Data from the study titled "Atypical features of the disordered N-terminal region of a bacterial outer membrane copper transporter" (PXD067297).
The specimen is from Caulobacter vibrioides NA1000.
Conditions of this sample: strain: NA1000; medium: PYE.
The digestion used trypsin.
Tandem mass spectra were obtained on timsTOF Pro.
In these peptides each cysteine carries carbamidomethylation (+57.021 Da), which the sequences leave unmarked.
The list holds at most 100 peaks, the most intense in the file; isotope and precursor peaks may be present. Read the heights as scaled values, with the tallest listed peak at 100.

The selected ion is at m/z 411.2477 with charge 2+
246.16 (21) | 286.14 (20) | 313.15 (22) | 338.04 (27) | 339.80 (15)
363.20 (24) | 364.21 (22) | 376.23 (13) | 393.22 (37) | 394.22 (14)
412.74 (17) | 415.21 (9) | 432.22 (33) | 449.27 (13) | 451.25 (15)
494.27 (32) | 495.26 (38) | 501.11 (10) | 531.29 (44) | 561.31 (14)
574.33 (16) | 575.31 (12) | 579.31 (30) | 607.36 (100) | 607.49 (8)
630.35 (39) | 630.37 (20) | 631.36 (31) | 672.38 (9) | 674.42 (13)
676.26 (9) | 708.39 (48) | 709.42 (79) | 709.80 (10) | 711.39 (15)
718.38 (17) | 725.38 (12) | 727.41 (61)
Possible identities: {"LTLTFAR": "95%"}
Modified residues: none
Molecular formula: C38H64N10O10
Monoisotopic mass: 820.4807 Da
Precursor mass error: +0.2 ppm
Bond coverage: 4 of 6
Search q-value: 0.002
Protein's organism: Caulobacter vibrioides
Stretches of unproven order: L1-T2, A6-R7
Labelled peaks:
246.16  y2
393.22  y3
394.22  y3 13C
494.27  y4
607.36  y5